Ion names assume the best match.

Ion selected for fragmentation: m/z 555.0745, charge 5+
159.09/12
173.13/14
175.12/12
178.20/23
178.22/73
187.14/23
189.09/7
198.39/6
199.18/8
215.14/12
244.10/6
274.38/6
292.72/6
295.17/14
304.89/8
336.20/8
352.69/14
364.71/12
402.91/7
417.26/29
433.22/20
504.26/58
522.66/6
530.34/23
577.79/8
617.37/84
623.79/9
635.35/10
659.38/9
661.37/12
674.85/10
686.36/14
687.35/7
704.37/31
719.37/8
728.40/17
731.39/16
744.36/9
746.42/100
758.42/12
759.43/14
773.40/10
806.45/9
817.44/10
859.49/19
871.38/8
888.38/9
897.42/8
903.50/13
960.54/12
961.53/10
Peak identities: 175.12: y1 +R; 417.26: y2 +K[GG]; 530.34: y3 +L; 617.37: y4 +S; 746.42: y5 +E; 859.49: y6 +L; 960.54: y7 +T; 635.35: b6; 728.40: y5-H2O; 364.71: y5-H2O++; 433.22: b4-H2O; 504.26: b5-H2O; 704.37: b7-H2O; 352.69: b7-H2O++; 897.42: b17-H2O++; 187.14: int. TL-CO; 215.14: int. TL
Top hit: EAIHALSSSEDGGHIFC[Carbamidomethyl]TLESLK[GG]R 0.90
Formula: C117H187N35O41S
Theoretical neutral mass: 2770.3344 Da
Mass error: +0.6 ppm
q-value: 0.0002

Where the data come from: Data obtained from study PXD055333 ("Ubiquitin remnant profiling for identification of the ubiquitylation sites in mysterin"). Sampled organism(s): Homo sapiens. The enzyme used for digestion was trypsin. Spectra were acquired by HCD fragmentation; the instrument was Orbitrap Fusion Lumos.